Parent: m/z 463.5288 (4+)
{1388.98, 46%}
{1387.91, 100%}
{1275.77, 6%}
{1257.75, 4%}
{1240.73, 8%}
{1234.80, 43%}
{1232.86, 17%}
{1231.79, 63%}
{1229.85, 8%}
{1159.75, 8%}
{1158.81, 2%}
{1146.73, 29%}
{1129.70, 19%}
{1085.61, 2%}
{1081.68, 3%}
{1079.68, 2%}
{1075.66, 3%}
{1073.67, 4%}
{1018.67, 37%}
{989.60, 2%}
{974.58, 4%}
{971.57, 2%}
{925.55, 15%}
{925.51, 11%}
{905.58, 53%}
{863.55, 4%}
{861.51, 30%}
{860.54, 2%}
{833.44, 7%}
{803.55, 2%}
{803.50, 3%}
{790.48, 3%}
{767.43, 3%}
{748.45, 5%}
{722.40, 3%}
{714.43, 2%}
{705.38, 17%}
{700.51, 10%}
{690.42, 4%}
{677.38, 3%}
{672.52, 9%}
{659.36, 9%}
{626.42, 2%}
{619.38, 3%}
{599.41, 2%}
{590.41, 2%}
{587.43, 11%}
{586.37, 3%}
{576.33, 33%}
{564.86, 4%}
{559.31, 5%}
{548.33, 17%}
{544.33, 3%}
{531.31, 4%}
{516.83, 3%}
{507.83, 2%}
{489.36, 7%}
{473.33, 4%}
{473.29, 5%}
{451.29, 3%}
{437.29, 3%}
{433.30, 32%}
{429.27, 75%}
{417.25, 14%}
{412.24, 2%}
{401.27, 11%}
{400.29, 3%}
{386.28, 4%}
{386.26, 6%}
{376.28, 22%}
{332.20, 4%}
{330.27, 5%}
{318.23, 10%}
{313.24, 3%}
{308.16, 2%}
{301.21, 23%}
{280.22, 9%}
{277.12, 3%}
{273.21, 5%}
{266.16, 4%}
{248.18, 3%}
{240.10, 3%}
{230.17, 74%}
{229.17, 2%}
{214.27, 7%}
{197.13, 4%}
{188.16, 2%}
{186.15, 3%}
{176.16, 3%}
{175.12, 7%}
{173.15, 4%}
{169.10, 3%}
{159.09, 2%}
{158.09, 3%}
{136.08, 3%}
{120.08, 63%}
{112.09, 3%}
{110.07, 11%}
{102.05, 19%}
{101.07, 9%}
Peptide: [TMT6plex]-AQFEQLK[TMT6plex]DGK[TMT6plex] [99%]
Modifications: a TMT 6/10/11-plex tag on the N-terminus, a TMT 6/10/11-plex tag on K7 and a TMT 6/10/11-plex tag on K10
Elemental formula: C75[13C]12H142N17[15N]3O23
Calculated mass: 1850.0870 Da
Precursor error: -0.5 ppm
Matched intensity: 49%
From protein: Plectin (PLEC, Q15149)
Observed mass: 1850.086 Da
Annotated peaks:
101.07	Imm-Q
102.05	Imm-E
120.08	Imm-F
230.17	whole tag
273.21	a1
301.21	b1
376.28	y1
401.27	a2
412.24	b2-NH3
429.27	b2
433.30	y2
548.33	y3
559.31	b3-NH3
564.86	y6-H2O++
576.33	b3
586.37	internal-LK[TMT6plex]D
599.41	internal-QLK[TMT6plex]
677.38	a4
705.38	b4
714.43	internal-QLK[TMT6plex]D
833.44	b5
905.58	y4
1018.67	y5
1129.70	y6-NH3
1146.73	y6
1257.75	y7-H2O
1275.77	y7

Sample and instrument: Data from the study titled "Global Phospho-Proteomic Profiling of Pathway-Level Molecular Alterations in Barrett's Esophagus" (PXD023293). The sample comes from Homo sapiens. Pilot study mapping proteome and phosphoproteome changes in Barrett's esophagus lesions versus paired adjacent normal squamous tissue and biopsies from non-Barrett's patients. Two cohorts of ten biopsies each (discovery, deeply fractionated; validation, shallow) were TMT-multiplexed, with phosphopeptide enrichment. Sample conditions: material: esophageal biopsy; multiplexed: Barrett's esophagus, paired adjacent normal and non-Barrett's control biopsies. enzyme=trypsin. Instrument: Q Exactive HF-X. Fragment m/z values are singly charged equivalents where a charge could be assigned, and as recorded otherwise.